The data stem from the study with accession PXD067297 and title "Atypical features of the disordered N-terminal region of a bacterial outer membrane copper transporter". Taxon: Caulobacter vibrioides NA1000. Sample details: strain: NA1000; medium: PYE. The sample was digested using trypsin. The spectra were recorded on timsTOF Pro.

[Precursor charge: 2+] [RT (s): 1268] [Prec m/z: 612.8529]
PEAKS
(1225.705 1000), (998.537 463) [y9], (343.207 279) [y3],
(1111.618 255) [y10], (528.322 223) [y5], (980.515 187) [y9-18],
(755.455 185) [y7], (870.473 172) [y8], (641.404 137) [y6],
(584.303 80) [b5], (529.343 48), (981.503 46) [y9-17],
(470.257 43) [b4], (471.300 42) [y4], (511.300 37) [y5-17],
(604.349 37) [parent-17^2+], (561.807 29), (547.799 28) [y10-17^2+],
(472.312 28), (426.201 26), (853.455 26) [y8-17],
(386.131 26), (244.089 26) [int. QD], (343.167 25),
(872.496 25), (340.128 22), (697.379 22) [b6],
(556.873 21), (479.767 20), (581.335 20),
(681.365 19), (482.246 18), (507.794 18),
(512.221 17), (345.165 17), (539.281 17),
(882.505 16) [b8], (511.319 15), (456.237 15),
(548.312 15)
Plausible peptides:
  LLQDNLGKPAR	0.99
Modifications: none | Formula: C53H93N17O16 | Mass error: -6.0 ppm | Explained intensity: 62% | Bond coverage: 8 of 10 | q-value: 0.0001 | Protein's organism: Caulobacter vibrioides | Order not fixed by the main ion series: P9-R11